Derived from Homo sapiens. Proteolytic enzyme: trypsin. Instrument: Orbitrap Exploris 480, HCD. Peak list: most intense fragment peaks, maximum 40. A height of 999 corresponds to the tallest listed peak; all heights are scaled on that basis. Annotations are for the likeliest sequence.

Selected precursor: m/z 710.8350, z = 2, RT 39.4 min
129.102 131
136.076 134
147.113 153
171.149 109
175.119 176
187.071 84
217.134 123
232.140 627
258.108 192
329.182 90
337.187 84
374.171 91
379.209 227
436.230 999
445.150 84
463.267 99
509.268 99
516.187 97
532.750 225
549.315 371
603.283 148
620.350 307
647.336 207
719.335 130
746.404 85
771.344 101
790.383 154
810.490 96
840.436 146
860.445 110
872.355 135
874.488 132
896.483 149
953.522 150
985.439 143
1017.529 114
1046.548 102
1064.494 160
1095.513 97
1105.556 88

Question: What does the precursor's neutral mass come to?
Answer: Evaluating 2 × (m/z − 1.00728) gives 1419.655 Da.

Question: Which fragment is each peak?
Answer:
| m/z | ion |
|---|---|
| 175.119 | y1 +R |
| 232.140 | y2 +G |
| 379.209 | y3 +F |
| 436.230 | y4 +G |
| 549.315 | y5 +L |
| 620.350 | y6 +A |
| 771.344 | y7 +C(triox) |
| 1064.494 | y10 +GVH |
| 532.750 | y10++ |
| 187.071 | b2 +GE |
| 258.108 | b3 +A |
| 872.355 | b9 |
| 985.439 | b10 +L |
| 445.150 | int(GVHC(triox)) |

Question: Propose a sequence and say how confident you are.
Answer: GEAVGVHC(triox)ALGFGR, fairly high, 90%

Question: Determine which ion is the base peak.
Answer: m/z 436.230 = y4; the last 4 residues (GFGR), charge 1+.